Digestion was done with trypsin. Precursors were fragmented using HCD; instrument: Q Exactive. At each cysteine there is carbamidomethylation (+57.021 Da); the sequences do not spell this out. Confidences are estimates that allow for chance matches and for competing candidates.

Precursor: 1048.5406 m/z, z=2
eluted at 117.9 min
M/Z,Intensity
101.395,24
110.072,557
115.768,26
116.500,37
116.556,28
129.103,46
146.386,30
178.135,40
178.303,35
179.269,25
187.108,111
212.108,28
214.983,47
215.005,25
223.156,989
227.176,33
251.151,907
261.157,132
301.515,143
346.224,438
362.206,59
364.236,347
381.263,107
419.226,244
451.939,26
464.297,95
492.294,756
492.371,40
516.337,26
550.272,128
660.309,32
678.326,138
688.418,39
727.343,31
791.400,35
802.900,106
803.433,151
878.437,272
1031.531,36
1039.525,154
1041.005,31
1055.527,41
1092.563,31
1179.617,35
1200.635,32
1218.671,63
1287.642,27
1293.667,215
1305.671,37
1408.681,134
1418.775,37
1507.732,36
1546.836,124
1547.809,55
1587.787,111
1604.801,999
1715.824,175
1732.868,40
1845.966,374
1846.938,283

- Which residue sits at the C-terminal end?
  Lysine, i.e. K.

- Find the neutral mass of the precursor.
  From (m/z − 1.00728) × 2 we get 2095.067 Da.

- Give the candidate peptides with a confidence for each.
  HILQPVDNSTISLQMGTNK
Match confidence: 0.99
Also possible: none close

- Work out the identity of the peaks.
  261.157 -> y2+ | 362.206 -> y3+ | 419.226 -> y4+ | 550.272 -> y5+ | 678.326 -> y6+ | 791.400 -> y7+ | 878.437 -> y8+ | 1092.563 -> y10+ | 1179.617 -> y11+ | 1293.667 -> y12+ | 1408.681 -> y13+ | 1507.732 -> y14+ | 1604.801 -> y15+ | 802.900 -> y15++ | 1732.868 -> y16+ | 1845.966 -> y17+ | 251.151 -> b2+ | 364.236 -> b3+ | 492.294 -> b4+ | 688.418 -> b6+ | 803.433 -> b7+ | 1218.671 -> b11+ | 1305.671 -> b12+ | 1418.775 -> b13+ | 1546.836 -> b14+ | 129.103 -> y1-H2O+ | 660.309 -> y6-H2O+ | 1587.787 -> y15-NH3+ | 1715.824 -> y16-NH3+ | 346.224 -> b3-H2O+ | 1200.635 -> b11-H2O+ | 223.156 -> a2+ | 464.297 -> a4+ | 1039.525 -> precursor-H2O++ | 227.176 -> internal IL | 110.072 -> immonium H

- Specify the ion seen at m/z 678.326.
  The ion y6+ gives the peak at m/z 678.326; it corresponds to the last 6 residues (QMGTNK), charge 1+.

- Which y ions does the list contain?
  y2, y3, y4, y5, y6, y7, y8, y10, y11, y12, y13, y14, y15, y16 and y17.

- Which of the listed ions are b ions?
  b2, b3, b4, b6, b7, b11, b12, b13 and b14.

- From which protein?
  Calponin (CNN3, A0A1L1RWF6, Gallus gallus), residues 233 to 251.